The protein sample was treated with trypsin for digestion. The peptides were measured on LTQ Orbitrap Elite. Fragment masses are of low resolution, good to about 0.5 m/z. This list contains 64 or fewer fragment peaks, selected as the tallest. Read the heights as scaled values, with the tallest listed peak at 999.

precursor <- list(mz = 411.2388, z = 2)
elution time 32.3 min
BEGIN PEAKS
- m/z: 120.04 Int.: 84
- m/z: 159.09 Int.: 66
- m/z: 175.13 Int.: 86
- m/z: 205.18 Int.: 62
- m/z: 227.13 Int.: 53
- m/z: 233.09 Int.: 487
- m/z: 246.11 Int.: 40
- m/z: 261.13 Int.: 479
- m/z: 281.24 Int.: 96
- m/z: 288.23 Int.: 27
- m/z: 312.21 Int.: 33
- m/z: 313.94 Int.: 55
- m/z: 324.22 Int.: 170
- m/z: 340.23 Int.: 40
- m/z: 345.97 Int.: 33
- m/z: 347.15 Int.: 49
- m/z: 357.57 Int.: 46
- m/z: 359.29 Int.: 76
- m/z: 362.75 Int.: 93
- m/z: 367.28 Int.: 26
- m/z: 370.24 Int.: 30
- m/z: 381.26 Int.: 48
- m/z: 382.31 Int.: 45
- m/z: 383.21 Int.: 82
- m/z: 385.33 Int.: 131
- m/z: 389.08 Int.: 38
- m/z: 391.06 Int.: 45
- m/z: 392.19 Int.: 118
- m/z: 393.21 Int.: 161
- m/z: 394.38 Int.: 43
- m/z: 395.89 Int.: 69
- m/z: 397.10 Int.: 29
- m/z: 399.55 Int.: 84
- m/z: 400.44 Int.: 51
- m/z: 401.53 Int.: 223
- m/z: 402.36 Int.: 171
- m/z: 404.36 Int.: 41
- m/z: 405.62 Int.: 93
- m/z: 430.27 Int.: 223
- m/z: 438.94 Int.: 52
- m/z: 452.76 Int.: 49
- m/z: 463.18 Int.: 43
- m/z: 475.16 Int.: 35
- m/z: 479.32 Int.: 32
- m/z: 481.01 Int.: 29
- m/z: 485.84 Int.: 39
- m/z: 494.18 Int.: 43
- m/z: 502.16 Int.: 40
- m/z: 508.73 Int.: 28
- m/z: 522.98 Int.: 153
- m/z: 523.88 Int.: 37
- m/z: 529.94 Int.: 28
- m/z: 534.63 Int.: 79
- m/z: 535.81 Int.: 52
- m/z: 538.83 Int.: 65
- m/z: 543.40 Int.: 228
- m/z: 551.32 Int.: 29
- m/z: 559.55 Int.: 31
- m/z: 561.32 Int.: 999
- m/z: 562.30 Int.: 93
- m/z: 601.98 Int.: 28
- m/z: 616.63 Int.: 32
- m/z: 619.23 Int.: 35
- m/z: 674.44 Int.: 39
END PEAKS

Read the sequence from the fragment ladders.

In neutral form, the 2+ precursor at m/z 411.2388 has a mass of 820.463 Da.

From a start of water plus a proton (19.018), the y ions read from the C-terminal end:
y1 175.13: +156.11 = R
y2 288.23: +113.10 = L/I
y3 359.29: +71.06 = A
y4 430.27: +70.98 = A
y5 561.32: +131.05 = M
y6 674.44: +113.12 = L/I
Step from the final y ion to the whole peptide (MH+): 147.03 = F

b series | from N-terminus | start H+ (1.007):
b2 261.13: +260.12 = a gap that could be E + M, or F + L/I, or L/I + M(+15.99), or P + Y
b3 392.19: +131.06 = M
b4 463.18: +70.99 = A
Gap from the last b ion to MH+ - H2O: 340.28 = a gap, left open

The matched peptide is FLMAALR, calculated mass 820.463 Da. These steps cannot tell L from I.

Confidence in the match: 99%
Assigned peaks:
y1 175.13
a2 233.09
b2 261.13
y5^2 281.24
y2 288.23
y3 359.29
b3 392.19
y4 430.27
b4 463.18
y5 561.32
y5 M+1 562.30
y6 674.44